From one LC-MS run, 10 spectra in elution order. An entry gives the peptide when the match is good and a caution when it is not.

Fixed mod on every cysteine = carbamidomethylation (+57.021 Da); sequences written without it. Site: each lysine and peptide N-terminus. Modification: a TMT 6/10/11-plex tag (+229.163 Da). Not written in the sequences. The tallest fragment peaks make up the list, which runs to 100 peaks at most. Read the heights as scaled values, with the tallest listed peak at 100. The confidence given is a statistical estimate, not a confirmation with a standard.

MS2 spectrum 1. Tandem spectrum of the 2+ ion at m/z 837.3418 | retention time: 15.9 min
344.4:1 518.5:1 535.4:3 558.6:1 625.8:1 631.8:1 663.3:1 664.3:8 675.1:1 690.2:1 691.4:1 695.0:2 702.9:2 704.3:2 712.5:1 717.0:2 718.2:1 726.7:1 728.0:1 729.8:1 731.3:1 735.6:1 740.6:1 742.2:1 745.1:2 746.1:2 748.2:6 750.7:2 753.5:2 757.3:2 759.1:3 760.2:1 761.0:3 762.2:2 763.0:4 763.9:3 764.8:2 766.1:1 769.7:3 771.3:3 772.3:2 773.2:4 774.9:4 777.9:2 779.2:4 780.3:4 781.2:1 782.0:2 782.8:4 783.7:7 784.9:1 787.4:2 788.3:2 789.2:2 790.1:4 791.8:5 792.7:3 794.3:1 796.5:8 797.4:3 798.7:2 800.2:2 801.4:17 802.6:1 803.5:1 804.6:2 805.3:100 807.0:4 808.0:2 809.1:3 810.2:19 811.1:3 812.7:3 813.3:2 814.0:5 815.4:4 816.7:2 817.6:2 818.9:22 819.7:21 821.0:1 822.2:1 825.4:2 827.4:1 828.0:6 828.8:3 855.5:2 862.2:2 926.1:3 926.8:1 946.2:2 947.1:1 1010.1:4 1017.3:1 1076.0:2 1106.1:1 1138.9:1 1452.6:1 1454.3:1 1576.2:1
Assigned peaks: {"664.3": "y5", "748.2": "b4", "779.2": "y6", "1010.1": "b6"}
Best match: NCEDM[+15.9949]DECSIR
Confidence in the match: 0.45
Next best: none

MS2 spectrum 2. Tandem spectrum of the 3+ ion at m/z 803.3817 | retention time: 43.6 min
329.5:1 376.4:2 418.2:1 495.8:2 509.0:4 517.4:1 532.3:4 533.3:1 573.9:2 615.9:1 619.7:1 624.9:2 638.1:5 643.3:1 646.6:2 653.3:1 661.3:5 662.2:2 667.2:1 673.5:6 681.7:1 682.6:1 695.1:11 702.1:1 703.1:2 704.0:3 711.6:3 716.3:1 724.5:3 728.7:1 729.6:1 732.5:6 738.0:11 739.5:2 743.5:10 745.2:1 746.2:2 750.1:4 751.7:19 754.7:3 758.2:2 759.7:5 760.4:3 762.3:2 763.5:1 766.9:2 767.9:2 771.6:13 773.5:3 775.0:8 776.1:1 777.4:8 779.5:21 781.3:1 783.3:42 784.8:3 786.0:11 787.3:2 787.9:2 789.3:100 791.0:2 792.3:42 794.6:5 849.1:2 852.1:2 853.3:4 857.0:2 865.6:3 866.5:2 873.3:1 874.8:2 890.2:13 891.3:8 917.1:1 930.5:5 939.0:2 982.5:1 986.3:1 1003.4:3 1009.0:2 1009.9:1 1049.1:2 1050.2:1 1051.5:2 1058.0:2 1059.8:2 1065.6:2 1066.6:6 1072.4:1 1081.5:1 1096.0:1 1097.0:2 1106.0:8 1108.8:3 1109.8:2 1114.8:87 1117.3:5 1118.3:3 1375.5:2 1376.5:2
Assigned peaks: none made
Best match: no peptide assigned

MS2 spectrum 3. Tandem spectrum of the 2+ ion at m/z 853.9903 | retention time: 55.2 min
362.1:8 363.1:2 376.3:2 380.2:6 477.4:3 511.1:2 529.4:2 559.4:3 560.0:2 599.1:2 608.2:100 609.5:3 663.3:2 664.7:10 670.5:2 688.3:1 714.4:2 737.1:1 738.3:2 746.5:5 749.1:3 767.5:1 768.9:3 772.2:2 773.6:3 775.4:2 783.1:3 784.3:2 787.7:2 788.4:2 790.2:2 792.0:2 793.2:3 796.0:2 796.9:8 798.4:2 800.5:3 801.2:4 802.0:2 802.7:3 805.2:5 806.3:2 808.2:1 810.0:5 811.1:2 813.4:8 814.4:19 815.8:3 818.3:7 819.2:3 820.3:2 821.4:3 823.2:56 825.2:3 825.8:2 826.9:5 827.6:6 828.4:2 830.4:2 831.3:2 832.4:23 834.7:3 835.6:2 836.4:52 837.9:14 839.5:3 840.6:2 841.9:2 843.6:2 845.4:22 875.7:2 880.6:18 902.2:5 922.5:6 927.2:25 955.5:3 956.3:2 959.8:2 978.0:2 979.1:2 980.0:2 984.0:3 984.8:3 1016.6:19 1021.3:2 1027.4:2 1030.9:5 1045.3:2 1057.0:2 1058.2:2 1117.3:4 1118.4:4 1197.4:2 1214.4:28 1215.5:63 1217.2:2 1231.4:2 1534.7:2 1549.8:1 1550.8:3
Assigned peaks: none made
Best match: unknown

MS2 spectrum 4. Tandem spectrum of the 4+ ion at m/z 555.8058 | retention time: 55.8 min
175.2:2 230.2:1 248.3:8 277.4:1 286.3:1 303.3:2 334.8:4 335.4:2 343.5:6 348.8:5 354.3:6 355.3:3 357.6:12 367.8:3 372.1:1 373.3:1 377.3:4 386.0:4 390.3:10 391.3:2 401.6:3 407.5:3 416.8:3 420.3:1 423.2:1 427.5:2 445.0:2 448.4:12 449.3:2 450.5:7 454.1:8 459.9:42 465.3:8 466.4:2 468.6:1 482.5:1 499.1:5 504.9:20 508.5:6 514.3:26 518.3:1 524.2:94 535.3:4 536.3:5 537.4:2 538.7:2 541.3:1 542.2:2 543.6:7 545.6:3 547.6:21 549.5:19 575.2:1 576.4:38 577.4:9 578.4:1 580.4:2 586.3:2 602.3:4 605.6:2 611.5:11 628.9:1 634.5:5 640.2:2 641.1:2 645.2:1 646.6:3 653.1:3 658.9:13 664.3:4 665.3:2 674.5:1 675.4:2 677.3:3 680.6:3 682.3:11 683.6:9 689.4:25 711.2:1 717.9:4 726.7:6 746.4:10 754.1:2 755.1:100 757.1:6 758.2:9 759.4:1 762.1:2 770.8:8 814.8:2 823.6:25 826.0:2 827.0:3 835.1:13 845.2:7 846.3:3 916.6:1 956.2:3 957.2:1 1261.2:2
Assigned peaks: none made
Best match: no confident match

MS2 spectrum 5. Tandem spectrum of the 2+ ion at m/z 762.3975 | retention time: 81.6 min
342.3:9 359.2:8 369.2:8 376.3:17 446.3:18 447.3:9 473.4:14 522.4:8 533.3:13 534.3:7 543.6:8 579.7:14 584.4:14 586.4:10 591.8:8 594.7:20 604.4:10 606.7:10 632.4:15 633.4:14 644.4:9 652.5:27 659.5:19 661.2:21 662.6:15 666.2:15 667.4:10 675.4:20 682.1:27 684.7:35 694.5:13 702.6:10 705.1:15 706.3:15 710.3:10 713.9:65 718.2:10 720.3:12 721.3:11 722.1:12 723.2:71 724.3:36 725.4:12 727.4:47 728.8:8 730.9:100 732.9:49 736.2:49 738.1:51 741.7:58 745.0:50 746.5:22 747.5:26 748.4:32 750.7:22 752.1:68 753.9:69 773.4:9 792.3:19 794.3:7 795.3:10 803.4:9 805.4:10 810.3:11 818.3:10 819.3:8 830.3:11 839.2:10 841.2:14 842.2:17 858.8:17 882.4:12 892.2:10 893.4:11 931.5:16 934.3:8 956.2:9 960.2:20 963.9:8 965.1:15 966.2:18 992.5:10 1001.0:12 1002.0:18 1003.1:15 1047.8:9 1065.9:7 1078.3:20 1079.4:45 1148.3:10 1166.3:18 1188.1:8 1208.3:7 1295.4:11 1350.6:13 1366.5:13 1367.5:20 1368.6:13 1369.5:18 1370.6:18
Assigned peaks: {"359.2": "y3", "446.3": "b2 or y4", "533.3": "b3", "604.4": "a4 or y11^2+", "632.4": "b4", "706.3": "y6", "753.9": "p-18^2+", "818.3": "b6"}
Best match: SESVEGFLSPSR
Confidence in the match: 0.35
Next best: none

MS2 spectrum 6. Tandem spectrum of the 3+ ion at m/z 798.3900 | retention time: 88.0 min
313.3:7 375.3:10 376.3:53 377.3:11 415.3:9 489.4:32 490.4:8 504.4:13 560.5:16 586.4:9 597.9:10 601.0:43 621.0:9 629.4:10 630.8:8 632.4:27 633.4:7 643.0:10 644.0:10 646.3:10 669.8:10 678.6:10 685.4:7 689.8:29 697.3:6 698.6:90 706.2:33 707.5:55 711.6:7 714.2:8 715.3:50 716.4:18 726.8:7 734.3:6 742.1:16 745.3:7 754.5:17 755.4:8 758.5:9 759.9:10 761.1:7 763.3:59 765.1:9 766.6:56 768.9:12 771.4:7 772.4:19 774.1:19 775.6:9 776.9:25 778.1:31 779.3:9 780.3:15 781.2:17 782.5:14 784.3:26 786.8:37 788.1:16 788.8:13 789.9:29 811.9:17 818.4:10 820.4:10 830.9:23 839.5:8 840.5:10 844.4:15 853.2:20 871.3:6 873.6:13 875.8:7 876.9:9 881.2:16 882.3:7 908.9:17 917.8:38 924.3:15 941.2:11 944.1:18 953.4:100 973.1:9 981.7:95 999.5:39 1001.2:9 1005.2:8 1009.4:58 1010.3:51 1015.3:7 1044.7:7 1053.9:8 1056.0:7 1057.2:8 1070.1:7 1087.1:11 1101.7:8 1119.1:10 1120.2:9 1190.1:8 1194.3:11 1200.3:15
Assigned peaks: {"376.3": "y1", "377.3": "y1 iso1", "489.4": "y2", "490.4": "y2 iso1", "560.5": "y3", "697.3": "b5-18", "726.8": "y10^2+", "818.4": "y5", "853.2": "b13^2+", "875.8": "y13^2+", "917.8": "b14^2+", "953.4": "b15^2+", "1009.4": "b16^2+"}
Best match: NENGAPEDEENFEEAIK
Confidence in the match: 0.80
Next best: none

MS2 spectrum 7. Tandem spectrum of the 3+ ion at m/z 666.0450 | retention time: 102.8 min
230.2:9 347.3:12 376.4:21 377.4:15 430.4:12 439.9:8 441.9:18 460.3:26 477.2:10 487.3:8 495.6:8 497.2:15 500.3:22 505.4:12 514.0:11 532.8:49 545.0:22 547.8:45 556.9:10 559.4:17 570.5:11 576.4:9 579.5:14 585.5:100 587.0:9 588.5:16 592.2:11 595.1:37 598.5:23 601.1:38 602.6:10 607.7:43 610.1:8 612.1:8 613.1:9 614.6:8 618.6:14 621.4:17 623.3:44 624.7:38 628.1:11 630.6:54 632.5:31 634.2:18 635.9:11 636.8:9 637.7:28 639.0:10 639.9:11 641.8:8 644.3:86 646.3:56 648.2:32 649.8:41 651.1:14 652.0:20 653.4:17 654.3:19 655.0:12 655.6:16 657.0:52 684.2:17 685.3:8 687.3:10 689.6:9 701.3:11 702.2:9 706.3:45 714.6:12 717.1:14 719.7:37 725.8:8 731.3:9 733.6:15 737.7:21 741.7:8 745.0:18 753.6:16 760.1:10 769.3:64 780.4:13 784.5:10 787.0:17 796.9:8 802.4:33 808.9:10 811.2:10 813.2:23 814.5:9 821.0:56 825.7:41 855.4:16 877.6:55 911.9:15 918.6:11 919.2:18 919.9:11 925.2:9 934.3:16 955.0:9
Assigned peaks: none made
Best match: unidentified

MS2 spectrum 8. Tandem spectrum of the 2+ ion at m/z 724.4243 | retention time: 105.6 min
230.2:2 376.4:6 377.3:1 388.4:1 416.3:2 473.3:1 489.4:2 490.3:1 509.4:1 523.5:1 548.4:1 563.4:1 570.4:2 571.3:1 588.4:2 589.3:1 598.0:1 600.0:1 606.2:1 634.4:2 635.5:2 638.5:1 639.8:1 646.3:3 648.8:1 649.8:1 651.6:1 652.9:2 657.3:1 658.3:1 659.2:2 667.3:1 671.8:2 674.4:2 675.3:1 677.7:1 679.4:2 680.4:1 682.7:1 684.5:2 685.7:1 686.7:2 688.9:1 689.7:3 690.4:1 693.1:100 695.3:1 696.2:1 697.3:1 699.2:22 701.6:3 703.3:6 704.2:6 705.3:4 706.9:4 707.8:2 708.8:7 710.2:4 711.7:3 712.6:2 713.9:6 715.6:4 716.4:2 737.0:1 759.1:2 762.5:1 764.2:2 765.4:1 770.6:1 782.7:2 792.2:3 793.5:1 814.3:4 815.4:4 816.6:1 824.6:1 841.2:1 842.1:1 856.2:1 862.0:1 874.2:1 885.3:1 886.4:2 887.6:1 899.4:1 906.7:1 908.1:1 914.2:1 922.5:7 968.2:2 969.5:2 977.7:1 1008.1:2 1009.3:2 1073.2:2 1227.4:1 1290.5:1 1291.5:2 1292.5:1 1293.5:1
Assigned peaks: none made
Best match: no reliable match

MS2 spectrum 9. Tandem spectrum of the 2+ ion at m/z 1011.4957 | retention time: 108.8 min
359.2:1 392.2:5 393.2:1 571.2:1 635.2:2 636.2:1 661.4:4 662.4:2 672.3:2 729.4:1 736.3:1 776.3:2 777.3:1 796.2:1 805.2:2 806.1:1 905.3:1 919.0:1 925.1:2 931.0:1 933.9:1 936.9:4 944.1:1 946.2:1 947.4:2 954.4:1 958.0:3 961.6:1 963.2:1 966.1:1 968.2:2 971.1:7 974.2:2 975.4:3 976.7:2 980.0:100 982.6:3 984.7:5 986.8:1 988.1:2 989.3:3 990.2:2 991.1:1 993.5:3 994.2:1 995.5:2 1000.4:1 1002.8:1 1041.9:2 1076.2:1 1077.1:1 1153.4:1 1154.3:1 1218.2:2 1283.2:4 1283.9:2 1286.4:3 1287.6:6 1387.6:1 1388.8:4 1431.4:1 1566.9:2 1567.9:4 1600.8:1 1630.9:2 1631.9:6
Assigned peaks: {"392.2": "y3", "393.2": "y3 iso1", "989.3": "y9", "990.2": "y9 iso1"}
Best match: EM[+15.9949]ETPLSALGIQDGCR
Confidence in the match: 0.90
Next best: none
Modifications: oxidation on M2 | Molecular formula: C80[13C]4H141N22[15N]O30S2

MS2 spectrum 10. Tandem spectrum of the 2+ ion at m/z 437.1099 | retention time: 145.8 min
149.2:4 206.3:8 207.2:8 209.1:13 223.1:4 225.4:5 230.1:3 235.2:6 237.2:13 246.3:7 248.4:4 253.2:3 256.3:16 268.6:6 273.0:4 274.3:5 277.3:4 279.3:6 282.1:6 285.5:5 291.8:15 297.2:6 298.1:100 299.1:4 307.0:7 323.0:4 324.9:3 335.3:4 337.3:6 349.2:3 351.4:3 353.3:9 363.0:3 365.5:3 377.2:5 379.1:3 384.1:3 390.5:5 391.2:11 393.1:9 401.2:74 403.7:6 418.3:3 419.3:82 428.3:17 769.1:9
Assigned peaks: none made
Best match: no reliable match

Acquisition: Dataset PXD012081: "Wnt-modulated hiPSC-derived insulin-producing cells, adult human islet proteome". The analysed material came from Homo sapiens. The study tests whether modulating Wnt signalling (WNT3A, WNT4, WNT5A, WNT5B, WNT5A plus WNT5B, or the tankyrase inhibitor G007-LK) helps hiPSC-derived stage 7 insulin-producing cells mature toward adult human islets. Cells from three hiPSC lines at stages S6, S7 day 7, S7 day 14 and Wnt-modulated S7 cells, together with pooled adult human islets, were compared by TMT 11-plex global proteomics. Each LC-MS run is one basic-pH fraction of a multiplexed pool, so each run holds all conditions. Experimental condition: run type: fraction series; material: hiPSC-derived pancreatic endocrine cells and adult pancreatic islets (mixed in TMT pool); extract: basic pH reversed-phase peptide fraction. Protease: trypsin. Acquisition details: instrument Orbitrap Fusion, fragmentation CID. The fragment scans are low resolution (about ±0.5 m/z).